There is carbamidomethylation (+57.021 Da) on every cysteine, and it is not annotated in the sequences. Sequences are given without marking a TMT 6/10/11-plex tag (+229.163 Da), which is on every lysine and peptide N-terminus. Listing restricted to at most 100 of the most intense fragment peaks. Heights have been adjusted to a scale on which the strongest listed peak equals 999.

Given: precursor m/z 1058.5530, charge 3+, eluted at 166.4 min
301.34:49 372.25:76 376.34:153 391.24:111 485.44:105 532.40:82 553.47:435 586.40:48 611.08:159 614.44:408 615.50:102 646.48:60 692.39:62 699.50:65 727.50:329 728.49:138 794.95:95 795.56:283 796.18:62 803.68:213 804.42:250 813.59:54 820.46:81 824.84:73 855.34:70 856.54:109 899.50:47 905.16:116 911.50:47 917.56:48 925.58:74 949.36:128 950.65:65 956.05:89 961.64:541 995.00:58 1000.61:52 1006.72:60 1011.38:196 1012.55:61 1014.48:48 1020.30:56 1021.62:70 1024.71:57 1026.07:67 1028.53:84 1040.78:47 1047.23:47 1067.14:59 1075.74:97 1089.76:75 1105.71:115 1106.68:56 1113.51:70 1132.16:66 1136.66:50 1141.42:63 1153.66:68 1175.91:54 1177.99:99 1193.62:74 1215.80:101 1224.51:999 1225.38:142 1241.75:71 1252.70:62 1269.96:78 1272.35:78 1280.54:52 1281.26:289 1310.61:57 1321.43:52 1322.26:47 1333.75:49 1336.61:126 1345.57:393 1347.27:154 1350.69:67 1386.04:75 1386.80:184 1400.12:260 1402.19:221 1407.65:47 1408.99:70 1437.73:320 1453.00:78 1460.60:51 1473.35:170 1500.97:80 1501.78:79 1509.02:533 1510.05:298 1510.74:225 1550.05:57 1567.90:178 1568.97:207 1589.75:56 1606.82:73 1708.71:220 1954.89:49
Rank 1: AAIELPSLEVLSDQEEDREQCGVK [99%]
Mods: only the fixed ones
Formula: C129[13C]8H227N33[15N]2O48S
Theoretical neutral mass: 3172.6328 Da
Backbone bonds with an ion: 20 of 23
Protein match: Eukaryotic translation initiation factor 2-alpha kinase 1 (EIF2AK1, Q9BQI3)
Location: 247-270
Neutral mass: 3172.637 Da
Peak identities:
376.34,y1
532.40,y3
692.39,y4
820.46,y5
949.36,y6
1105.71,y7
553.47,y7^2
611.08,y8^2
1606.82,y11
905.16,y13^2
961.64,y14^2
1011.38,y15^2
1075.74,y16^2
1132.16,y17^2
1175.91,y18^2
1224.51,y19^2
1345.57,y21^2
1402.19,y22^2
301.34,b1
372.25,b2
485.44,b3
614.44,b4
727.50,b5
911.50,b7
1024.71,b8
1153.66,b9
1252.70,b10
1453.00,b12
1567.90,b13
1177.99,b19^2
1241.75,b20^2
1400.12,b23^2
1589.75,y11-NH3
1006.72,b8-H2O
1026.07,b17-H2O^2
615.50,b4 isotope
728.49,b5 isotope
1106.68,y7 isotope
1568.97,b13 isotope

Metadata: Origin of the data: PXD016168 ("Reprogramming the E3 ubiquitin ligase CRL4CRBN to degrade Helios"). The sample derives from Homo sapiens. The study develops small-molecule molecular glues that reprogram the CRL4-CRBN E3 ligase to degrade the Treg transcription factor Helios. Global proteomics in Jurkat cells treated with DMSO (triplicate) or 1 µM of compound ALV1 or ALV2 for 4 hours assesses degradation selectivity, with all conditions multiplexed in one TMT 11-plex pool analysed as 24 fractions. The sample: run type: fraction series; strain: Jurkat; material: cells; health: T-cell acute lymphoblastic leukemia cell line; time: 4 hours; tmt channels: vehicle (DMSO) x3, ALV1 1 µM, ALV2 1 µM; fraction: 23. Digestion of the proteins employed trypsin. The measurements used Orbitrap Fusion Lumos as the mass spectrometer and CID for fragmentation. Fragment masses are of low resolution, good to about 0.5 m/z.